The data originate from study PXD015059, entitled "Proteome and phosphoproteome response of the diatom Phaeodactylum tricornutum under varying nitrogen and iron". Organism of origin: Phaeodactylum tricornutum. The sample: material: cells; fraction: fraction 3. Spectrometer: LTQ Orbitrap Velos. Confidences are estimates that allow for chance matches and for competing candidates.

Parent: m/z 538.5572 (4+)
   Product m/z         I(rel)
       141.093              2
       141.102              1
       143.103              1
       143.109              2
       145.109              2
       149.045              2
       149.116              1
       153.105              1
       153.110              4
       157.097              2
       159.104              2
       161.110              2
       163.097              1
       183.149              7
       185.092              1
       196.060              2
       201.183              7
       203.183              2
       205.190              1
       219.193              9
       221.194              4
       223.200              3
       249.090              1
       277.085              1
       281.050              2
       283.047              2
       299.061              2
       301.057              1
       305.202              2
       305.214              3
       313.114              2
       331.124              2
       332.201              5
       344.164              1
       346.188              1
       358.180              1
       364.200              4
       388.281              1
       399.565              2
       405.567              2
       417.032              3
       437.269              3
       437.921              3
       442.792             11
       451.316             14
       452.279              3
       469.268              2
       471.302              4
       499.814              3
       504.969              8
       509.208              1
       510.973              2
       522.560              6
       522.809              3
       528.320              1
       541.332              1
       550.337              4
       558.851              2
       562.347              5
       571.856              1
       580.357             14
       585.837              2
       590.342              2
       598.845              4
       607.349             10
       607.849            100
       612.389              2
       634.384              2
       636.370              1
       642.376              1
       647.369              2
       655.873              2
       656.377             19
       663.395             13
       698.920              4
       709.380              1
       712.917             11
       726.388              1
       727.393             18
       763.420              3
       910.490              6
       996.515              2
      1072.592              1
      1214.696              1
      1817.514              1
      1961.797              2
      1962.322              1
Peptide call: [iTRAQ8plex]-FK[iTRAQ8plex]GGTDPIM[Oxidation]EK[iTRAQ8plex]
Estimated confidence: 0.99
Formula: C75[13C]21H159N22[15N]3O27S
Calculated mass: 2150.2174 Da
Mass error: -8.2 ppm
Matched peaks:
249.09	int. M[Oxidation]E-CO
277.09	int. M[Oxidation]E
305.21	cleaved tag
331.12	int. GGTD
332.20	y3-CH4SO++
358.18	int. PIM[Oxidation]
364.20	y3++
437.27	y5-CH4SO++
442.79	b2++
451.32	y1
452.28	b1
469.27	y5++
471.30	b3++
499.81	b4++
522.56	precursor-CH4SO++++
522.81	precursor-CH4SO++++ isotope
541.33	b5-H2O++
550.34	b5++
562.35	y2-H2O
580.36	y2
598.85	b6-H2O++
607.85	b6++
647.37	b7-H2O++
656.38	b7++
663.40	y3-CH4SO
709.38	y3-H2O
712.92	b8++
727.39	y3
1214.70	b6